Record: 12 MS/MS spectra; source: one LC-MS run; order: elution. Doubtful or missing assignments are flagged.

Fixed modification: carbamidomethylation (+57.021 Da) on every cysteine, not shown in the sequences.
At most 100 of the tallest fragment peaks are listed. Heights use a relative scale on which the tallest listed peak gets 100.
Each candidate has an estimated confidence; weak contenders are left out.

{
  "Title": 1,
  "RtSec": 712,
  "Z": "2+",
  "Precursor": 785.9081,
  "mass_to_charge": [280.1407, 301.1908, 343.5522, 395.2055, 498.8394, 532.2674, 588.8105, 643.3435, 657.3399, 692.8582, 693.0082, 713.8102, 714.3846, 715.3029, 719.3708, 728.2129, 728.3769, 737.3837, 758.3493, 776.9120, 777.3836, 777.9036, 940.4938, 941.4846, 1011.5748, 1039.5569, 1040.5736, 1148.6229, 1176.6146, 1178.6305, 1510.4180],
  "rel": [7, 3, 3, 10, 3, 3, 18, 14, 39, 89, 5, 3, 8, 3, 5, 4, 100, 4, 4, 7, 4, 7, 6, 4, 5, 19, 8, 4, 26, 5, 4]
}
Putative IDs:
* RGQGPETTIVHHAAP	very likely
Matched intensity: 79% | Cleavage: one end was not made by the enzyme | Stretches of unproven order: R1-I9
Assignments: 395.2055 (y4) | 532.2674 (y5) | 940.4938 (b9) | 1039.5569 (b10) | 1176.6146 (b11) | 588.8105 (b11²⁺) | 657.3399 (b12²⁺) | 692.8582 (b13²⁺) | 728.3769 (b14²⁺) | 719.3708 (b14-H2O²⁺) | 1148.6229 (a11) | 776.9120 (precursor-H2O²⁺) | 280.1407 (int(HAA))

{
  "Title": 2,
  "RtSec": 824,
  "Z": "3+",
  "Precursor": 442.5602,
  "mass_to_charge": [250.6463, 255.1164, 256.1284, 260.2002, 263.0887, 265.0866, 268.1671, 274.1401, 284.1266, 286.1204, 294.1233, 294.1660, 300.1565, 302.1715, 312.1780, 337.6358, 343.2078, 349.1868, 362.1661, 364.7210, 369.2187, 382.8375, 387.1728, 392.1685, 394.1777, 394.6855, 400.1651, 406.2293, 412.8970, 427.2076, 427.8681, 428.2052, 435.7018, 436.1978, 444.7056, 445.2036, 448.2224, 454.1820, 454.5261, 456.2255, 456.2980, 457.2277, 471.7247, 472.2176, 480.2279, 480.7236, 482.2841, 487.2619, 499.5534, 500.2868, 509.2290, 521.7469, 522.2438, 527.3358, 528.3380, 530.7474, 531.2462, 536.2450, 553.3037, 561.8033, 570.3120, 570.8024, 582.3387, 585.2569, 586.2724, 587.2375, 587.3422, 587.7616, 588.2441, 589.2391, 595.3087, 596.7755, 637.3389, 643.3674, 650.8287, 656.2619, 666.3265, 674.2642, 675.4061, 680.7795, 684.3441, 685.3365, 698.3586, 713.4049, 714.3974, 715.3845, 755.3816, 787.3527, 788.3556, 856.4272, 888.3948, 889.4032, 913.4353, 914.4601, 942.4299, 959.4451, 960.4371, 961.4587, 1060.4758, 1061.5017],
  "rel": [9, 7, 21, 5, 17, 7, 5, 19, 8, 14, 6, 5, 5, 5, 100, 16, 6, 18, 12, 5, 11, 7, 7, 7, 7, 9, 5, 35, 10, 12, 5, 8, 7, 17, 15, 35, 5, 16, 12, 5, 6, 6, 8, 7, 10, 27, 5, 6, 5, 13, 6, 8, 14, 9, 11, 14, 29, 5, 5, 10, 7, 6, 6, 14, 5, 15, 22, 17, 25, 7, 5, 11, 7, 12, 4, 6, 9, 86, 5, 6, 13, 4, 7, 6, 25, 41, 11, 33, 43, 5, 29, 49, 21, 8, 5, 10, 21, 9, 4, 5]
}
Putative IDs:
* VEALGTAVEDGHK	likely
Assignments: 456.2255 (y4) | 585.2569 (y5) | 684.3441 (y6) | 755.3816 (y7) | 856.4272 (y8) | 913.4353 (y9) | 457.2277 (y9²⁺) | 300.1565 (b3) | 284.1266 (y5-H2O²⁺) | 666.3265 (y6-H2O) | 448.2224 (y9-H2O²⁺) | 553.3037 (b6-H2O)

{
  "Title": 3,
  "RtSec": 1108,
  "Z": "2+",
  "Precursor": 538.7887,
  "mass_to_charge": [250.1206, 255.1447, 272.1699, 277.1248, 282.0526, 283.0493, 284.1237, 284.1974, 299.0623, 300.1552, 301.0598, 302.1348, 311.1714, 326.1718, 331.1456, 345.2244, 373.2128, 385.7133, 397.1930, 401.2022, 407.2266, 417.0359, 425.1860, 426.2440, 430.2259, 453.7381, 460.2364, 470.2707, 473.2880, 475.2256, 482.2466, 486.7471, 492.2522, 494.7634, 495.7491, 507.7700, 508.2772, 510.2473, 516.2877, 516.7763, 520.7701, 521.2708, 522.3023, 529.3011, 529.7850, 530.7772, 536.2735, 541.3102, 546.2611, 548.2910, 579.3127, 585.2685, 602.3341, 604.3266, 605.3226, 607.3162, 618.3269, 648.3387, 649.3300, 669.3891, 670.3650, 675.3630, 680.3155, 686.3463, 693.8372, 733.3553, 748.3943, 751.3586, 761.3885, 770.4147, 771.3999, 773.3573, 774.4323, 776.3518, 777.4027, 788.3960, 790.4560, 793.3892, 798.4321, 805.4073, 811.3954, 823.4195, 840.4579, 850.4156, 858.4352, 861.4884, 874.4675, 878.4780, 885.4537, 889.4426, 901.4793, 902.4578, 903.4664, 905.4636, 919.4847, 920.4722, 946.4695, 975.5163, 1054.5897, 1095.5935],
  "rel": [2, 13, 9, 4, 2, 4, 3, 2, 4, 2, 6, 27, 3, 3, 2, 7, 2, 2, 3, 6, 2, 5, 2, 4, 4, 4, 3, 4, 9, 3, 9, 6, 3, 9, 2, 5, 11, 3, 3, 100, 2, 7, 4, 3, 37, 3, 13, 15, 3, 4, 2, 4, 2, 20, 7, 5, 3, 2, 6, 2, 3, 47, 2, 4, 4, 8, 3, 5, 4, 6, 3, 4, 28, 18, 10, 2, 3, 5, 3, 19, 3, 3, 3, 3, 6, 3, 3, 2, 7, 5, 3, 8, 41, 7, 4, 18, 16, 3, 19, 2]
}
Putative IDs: no confident match

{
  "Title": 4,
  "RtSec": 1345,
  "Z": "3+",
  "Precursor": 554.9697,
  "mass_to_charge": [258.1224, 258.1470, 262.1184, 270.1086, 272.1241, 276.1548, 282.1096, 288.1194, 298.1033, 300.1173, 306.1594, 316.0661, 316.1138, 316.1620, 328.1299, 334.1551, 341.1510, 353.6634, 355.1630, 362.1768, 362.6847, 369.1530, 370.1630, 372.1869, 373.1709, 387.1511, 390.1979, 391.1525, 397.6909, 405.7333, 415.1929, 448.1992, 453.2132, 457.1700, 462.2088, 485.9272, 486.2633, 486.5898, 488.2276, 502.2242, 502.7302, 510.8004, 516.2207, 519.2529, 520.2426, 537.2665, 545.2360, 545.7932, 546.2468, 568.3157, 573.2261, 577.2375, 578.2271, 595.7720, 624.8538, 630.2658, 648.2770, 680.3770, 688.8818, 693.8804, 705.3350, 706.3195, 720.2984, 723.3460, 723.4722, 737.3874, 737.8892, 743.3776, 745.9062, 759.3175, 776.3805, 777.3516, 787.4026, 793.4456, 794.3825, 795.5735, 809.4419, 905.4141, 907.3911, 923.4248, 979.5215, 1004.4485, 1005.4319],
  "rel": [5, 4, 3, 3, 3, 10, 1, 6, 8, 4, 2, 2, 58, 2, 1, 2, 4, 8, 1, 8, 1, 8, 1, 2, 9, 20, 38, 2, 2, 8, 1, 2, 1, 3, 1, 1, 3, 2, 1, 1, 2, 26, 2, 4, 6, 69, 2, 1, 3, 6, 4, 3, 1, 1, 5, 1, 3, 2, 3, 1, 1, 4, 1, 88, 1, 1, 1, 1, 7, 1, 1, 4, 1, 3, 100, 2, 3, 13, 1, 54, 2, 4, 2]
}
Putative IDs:
* TANQLDPIPGPLRDR	likely
Assignments: 405.7333 (y7²⁺) | 510.8004 (y9²⁺) | 568.3157 (y10²⁺) | 624.8538 (y11²⁺) | 688.8818 (y12²⁺) | 745.9062 (y13²⁺) | 415.1929 (b4) | 793.4456 (y7-NH3) | 680.3770 (y12-NH3²⁺) | 737.3874 (y13-NH3²⁺) | 270.1086 (b3-NH3) | 737.8892 (y13-NH3²⁺ 13C)

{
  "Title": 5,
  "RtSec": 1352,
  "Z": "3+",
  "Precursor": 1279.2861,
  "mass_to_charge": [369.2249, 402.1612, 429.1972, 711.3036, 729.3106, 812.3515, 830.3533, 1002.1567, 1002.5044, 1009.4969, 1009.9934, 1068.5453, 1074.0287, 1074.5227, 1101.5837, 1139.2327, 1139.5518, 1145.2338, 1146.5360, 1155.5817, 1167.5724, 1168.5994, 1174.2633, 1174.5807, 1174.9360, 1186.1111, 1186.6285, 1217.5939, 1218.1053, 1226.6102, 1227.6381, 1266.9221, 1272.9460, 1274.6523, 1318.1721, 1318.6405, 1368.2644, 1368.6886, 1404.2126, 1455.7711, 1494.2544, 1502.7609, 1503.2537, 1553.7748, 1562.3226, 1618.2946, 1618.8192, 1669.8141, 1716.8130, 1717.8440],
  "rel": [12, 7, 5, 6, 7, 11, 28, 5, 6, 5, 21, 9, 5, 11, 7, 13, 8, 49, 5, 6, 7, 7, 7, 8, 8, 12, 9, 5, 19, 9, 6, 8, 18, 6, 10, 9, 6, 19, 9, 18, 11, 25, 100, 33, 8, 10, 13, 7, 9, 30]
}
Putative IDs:
* AGDASPTETPTATSITSVEPTTEAGHVASPEASATAAPPR isolated at M+2	toss-up
Assignments: 369.2249 (y3) | 1009.4969 (y21²⁺) | 1074.0287 (y22²⁺) | 1217.5939 (y25²⁺) | 1502.7609 (y31²⁺) | 1716.8130 (y35²⁺) | 402.1612 (b5) | 729.3106 (b8) | 830.3533 (b9) | 1494.2544 (y31-NH3²⁺) | 711.3036 (b8-H2O) | 812.3515 (b9-H2O) | 1669.8141 (b18-H2O) | 1272.9460 (precursor-NH3³⁺) | 429.1972 (int(PTET)) | 1009.9934 (y21²⁺ 13C) | 1074.5227 (y22²⁺ 13C) | 1218.1053 (y25²⁺ 13C) | 1503.2537 (y31²⁺ 13C)

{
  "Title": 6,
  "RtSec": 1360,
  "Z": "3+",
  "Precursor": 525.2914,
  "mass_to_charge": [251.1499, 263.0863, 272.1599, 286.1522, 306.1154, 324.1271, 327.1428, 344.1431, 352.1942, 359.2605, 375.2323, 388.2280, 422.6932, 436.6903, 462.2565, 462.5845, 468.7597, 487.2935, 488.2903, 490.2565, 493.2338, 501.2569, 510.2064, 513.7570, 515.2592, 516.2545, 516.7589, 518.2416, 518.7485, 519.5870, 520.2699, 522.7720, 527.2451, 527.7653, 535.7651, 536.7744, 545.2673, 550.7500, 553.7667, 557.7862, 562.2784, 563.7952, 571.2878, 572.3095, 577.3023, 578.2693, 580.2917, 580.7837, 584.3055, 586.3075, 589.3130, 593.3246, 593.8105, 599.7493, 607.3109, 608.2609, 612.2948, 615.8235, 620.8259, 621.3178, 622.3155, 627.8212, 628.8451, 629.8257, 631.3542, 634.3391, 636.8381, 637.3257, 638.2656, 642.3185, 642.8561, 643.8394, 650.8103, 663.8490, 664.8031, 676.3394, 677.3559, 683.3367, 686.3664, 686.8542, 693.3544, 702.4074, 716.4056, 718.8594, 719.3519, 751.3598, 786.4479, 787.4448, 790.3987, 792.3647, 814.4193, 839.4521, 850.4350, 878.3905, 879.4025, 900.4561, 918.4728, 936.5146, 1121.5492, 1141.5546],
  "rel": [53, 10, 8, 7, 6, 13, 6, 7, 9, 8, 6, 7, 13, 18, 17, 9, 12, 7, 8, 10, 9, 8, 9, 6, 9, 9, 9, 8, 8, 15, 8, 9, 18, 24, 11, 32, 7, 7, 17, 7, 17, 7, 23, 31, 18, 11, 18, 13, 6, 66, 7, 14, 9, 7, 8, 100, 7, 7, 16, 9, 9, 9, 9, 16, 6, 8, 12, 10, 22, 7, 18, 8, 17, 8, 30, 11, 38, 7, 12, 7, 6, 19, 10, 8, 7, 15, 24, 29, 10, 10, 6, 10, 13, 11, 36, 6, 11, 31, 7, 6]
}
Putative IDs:
* HLTYKEQTAVLSIA	near certain
Matched intensity: 22% | Source protein: Protein phosphatase/cyclic nucleotide-binding domain protein (MXAN_4398, Q1D452) | Position in protein: 281-294 | Taxon: Myxococcus xanthus | Cleavage: one end was not made by the enzyme | Stretches of unproven order: H1-L2, K5-Q7, I13-A14
Assignments: 251.1499 (b2) | 352.1942 (b3) | 515.2592 (b4) | 900.4561 (b7) | 501.2569 (b8²⁺) | 536.7744 (b9²⁺) | 586.3075 (b10²⁺) | 642.8561 (b11²⁺) | 686.3664 (b12²⁺) | 272.1599 (y3-H2O) | 527.7653 (b9-H2O²⁺) | 577.3023 (b10-H2O²⁺) | 634.3391 (b11-NH3²⁺) | 677.3559 (b12-H2O²⁺)

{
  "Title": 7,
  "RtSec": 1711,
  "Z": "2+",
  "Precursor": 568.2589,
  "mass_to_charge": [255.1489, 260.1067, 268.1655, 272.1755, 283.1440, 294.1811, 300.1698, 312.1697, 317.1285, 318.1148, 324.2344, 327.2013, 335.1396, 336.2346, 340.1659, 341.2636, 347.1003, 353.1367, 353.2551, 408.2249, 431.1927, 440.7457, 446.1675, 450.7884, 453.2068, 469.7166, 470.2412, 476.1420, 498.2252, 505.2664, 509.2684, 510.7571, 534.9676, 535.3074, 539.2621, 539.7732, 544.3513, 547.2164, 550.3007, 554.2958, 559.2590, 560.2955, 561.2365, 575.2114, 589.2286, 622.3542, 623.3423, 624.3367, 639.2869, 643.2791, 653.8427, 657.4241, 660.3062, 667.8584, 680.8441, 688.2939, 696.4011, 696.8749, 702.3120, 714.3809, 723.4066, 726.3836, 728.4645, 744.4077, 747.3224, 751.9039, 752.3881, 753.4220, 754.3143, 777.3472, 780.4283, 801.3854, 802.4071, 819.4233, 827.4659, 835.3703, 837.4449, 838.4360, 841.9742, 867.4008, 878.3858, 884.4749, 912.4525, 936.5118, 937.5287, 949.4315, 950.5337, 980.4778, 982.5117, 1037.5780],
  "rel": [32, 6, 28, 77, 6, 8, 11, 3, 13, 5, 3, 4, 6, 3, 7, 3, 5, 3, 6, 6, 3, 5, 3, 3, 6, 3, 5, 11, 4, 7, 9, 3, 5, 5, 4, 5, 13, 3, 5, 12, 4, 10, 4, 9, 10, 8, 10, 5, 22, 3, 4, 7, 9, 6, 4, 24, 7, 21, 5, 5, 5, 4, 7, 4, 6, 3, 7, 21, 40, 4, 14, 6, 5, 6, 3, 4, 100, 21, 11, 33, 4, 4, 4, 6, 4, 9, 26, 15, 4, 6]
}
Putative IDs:
* VCGEEILQGM	likely
Assignments: 335.1396 (y3) | 260.1067 (b2) | 317.1285 (b3) | 446.1675 (b4) | 575.2114 (b5) | 688.2939 (b6) | 801.3854 (b7) | 318.1148 (y3-NH3) | 431.1927 (y4-NH3) | 547.2164 (a5) | 660.3062 (a6) | 559.2590 (precursor-H2O²⁺)

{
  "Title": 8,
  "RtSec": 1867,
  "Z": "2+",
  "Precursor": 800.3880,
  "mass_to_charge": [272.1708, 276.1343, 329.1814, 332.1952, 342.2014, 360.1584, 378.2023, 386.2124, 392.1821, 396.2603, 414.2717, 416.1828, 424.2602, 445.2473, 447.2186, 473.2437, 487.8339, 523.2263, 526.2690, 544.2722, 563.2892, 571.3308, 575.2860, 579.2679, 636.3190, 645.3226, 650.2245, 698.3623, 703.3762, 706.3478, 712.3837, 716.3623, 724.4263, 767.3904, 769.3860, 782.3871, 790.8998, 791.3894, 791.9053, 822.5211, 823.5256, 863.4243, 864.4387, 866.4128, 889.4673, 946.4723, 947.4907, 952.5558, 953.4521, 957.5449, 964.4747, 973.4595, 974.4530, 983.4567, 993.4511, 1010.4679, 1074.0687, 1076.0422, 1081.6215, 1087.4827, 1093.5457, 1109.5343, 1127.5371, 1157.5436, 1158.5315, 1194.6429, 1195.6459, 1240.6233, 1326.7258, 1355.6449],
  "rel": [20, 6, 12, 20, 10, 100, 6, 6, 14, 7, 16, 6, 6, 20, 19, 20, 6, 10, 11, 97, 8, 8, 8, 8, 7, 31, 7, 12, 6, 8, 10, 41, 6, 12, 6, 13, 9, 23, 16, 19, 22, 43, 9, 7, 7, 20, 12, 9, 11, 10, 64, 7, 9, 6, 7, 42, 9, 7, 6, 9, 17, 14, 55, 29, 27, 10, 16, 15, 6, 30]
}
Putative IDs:
* MIDLYTFATPN[Deamidated]GQK	near certain
Matched intensity: 54% | Source protein: Glutathione S-transferase domain protein (MXAN_0864, Q1DDZ8) | Position in protein: 1-14 | Taxon: Myxococcus xanthus | Stretches of unproven order: M1-I2, G12-K14
Assignments: 332.1952 (y3) | 447.2186 (y4) | 544.2722 (y5) | 645.3226 (y6) | 716.3623 (y7) | 863.4243 (y8) | 964.4747 (y9) | 1127.5371 (y10) | 1240.6233 (y11) | 1355.6449 (y12) | 360.1584 (b3) | 473.2437 (b4) | 946.4723 (y9-H2O) | 1109.5343 (y10-H2O) | 866.4128 (b7-H2O) | 445.2473 (a4) | 791.3894 (precursor-H2O²⁺) | 342.2014 (int(IDL)) | 378.2023 (int(LYT)) | 392.1821 (int(DLY))

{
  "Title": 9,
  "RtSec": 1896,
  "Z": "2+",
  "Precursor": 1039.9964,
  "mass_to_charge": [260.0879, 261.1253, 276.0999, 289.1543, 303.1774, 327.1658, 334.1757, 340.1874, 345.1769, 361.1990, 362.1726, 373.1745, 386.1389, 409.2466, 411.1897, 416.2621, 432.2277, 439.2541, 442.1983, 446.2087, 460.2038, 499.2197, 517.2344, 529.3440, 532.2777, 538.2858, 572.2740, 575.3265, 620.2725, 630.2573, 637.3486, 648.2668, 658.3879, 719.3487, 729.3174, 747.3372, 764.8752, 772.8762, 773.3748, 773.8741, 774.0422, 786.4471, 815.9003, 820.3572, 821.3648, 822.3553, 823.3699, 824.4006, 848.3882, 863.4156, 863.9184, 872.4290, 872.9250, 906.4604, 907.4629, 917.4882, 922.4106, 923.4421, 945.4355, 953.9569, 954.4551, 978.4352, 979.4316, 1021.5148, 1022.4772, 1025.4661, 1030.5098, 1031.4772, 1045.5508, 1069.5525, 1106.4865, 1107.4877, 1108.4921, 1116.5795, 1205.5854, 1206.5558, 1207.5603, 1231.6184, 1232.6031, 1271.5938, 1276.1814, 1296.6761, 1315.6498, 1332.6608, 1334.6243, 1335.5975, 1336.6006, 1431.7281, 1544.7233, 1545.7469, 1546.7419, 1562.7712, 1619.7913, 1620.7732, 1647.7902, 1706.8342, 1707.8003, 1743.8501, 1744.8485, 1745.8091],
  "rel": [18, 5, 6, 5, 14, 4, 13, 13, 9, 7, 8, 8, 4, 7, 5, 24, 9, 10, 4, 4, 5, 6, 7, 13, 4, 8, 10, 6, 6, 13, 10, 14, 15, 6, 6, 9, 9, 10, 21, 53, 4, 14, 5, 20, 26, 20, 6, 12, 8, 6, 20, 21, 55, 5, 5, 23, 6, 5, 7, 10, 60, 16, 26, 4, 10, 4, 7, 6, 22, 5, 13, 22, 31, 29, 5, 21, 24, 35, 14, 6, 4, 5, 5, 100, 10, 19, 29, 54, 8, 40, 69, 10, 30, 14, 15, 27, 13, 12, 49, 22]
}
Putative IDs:
* SDGLSGMVTDAQMQEILQR	near certain
Matched intensity: 42% | Source protein: Protein phosphatase 1 (pph1, Q1DAQ0) | Position in protein: 202-220 | Taxon: Myxococcus xanthus | Cleavage: one end was not made by the enzyme | Stretches of unproven order: S1-G3, Q18-R19
Assignments: 303.1774 (y2) | 416.2621 (y3) | 529.3440 (y4) | 658.3879 (y5) | 786.4471 (y6) | 917.4882 (y7) | 1045.5508 (y8) | 1116.5795 (y9) | 1231.6184 (y10) | 1332.6608 (y11) | 1431.7281 (y12) | 1562.7712 (y13) | 1619.7913 (y14) | 1706.8342 (y15) | 260.0879 (b3) | 373.1745 (b4) | 460.2038 (b5) | 648.2668 (b7) | 747.3372 (b8) | 848.3882 (b9) | 1315.6498 (y11-NH3) | 1545.7469 (y13-NH3) | 772.8762 (y13-H2O²⁺) | 773.3748 (y13-NH3²⁺) | 442.1983 (b5-H2O) | 499.2197 (b6-H2O) | 630.2573 (b7-H2O) | 729.3174 (b8-H2O) | 345.1769 (a4) | 620.2725 (a7) | 1031.4772 (precursor-NH3²⁺) | 276.0999 (int(SGM)) | 1546.7419 (y13-NH3 13C)

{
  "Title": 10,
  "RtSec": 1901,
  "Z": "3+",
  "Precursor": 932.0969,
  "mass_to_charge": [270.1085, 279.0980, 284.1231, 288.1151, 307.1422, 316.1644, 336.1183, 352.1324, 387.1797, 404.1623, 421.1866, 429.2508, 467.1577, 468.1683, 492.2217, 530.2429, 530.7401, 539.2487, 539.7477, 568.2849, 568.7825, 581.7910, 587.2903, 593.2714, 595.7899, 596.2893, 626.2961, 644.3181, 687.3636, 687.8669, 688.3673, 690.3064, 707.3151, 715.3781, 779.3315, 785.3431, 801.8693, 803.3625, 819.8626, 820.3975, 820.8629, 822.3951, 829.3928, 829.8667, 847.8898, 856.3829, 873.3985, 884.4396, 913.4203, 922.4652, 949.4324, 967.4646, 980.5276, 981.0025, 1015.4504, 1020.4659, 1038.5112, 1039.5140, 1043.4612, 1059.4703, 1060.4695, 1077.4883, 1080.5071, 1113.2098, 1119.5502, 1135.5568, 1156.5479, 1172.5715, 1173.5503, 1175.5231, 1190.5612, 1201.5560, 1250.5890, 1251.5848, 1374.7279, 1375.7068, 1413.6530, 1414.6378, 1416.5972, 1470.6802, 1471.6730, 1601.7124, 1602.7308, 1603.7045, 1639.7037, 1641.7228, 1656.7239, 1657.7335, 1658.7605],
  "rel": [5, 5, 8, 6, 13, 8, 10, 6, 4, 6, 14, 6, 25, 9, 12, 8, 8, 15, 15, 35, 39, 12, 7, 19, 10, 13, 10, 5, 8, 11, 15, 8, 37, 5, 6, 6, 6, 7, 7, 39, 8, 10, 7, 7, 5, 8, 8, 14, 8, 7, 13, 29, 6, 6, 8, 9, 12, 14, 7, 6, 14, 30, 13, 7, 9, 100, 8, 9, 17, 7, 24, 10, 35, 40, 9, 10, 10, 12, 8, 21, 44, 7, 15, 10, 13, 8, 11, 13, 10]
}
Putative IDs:
* QIKTGDDDFGLMGYDPAFLNTANCK isolated at M+3	near certain
Matched intensity: 69% | Source protein: Citrate synthase (gltA, Q1D6L0) | Position in protein: 33-57 | Taxon: Myxococcus xanthus | Stretches of unproven order: Q1-D8, C24-K25
Assignments: 307.1422 (y2) | 421.1866 (y3) | 492.2217 (y4) | 593.2714 (y5) | 707.3151 (y6) | 820.3975 (y7) | 967.4646 (y8) | 1038.5112 (y9) | 1135.5568 (y10) | 568.2849 (y10²⁺) | 1250.5890 (y11) | 1413.6530 (y12) | 1470.6802 (y13) | 1601.7124 (y14) | 873.3985 (b8) | 1020.4659 (b9) | 1077.4883 (b10) | 539.2487 (b10²⁺) | 1190.5612 (b11) | 595.7899 (b11²⁺) | 1656.7239 (b15) | 404.1623 (y3-NH3) | 803.3625 (y7-NH3) | 1059.4703 (b10-H2O) | 1060.4695 (b10-NH3) | 530.2429 (b10-H2O²⁺) | 530.7401 (b10-NH3²⁺) | 1172.5715 (b11-H2O) | 1173.5503 (b11-NH3) | 1639.7037 (b15-NH3) | 819.8626 (b15-H2O²⁺) | 279.0980 (int(YD)) | 284.1231 (int(DPA)) | 316.1644 (int(PAF)) | 336.1183 (int(GYD)) | 352.1324 (int(MGY)) | 429.2508 (int(PAFL)) | 467.1577 (int(MGYD)) | 539.7477 (b10²⁺ 13C) | 568.7825 (y10²⁺ 13C) | 596.2893 (b11²⁺ 13C) | 1039.5140 (y9 13C) | 1251.5848 (y11 13C) | 1471.6730 (y13 13C) | 1657.7335 (b15 13C)

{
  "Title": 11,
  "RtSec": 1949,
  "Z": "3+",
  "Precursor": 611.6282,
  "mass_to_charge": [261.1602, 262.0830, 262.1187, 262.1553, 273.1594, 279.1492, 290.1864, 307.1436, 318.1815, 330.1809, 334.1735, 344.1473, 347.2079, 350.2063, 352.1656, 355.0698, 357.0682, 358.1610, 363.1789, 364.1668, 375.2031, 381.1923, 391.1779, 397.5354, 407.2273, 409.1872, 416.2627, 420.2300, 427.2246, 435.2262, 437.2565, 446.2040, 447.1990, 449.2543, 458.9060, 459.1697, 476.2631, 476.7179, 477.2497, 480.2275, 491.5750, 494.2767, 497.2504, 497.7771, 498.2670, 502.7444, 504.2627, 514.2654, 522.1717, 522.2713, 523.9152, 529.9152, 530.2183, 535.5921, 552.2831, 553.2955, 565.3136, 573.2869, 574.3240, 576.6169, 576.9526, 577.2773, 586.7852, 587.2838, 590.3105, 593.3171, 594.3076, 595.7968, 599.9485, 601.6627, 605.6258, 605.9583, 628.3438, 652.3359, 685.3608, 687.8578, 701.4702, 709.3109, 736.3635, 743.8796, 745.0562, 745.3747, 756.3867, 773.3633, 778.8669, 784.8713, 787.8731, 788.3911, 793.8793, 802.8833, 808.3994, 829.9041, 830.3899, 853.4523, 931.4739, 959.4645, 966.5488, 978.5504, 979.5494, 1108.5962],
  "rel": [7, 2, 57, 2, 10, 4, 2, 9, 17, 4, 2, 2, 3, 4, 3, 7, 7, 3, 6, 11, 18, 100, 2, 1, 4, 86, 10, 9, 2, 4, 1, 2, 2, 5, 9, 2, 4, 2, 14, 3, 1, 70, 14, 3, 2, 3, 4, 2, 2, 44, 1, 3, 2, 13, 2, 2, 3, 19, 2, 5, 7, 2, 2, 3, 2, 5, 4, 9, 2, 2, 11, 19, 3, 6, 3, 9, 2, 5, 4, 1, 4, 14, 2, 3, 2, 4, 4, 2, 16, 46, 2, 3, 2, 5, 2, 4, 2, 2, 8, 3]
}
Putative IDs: unassigned

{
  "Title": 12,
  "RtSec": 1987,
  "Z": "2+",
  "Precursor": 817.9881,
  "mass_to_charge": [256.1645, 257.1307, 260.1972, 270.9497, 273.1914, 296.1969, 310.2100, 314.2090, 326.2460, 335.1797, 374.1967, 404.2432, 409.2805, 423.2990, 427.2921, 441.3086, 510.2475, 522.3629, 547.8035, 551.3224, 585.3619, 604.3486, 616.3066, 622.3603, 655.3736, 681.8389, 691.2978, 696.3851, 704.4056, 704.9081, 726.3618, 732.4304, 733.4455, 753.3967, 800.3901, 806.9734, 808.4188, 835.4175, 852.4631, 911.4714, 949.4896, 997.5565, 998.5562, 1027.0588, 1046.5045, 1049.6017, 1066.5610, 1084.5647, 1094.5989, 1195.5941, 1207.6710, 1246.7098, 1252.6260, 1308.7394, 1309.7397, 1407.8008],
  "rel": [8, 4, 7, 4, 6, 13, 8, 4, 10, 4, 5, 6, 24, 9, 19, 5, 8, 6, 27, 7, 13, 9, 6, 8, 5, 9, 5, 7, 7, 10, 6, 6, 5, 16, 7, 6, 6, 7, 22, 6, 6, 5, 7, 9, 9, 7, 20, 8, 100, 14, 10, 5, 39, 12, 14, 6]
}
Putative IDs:
* LLVTLPGAHFPVELK isolated at M+1	near certain
Matched intensity: 53% | Source protein: PilZ domain-containing protein (MXAN_3788, Q1D5V3) | Position in protein: 70-84 | Taxon: Myxococcus xanthus | Stretches of unproven order: G7-H9, P11-E13, L14-K15
Assignments: 260.1972 (y2) | 585.3619 (y5) | 732.4304 (y6) | 997.5565 (y9) | 1094.5989 (y10) | 547.8035 (y10²⁺) | 604.3486 (y11²⁺) | 1308.7394 (y12) | 1407.8008 (y13) | 704.4056 (y13²⁺) | 326.2460 (b3) | 427.2921 (b4) | 852.4631 (y7-NH3) | 409.2805 (b4-H2O) | 522.3629 (b5-H2O) | 296.1969 (int(LVT-H2O)) | 314.2090 (int(LVT)) | 510.2475 (int(PGAHF)) | 704.9081 (y13²⁺ 13C) | 998.5562 (y9 13C) | 1309.7397 (y12 13C)

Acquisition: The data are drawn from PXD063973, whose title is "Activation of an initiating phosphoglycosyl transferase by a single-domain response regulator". The sample was taken from Myxococcus xanthus DK 1622. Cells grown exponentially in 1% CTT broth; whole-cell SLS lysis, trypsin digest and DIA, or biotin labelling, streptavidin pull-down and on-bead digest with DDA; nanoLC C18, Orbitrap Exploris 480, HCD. Sample details: strain: DK1622 background; material: cells. Peptides were produced with trypsin as the protease. Data were collected with HCD fragmentation on Orbitrap Exploris 480.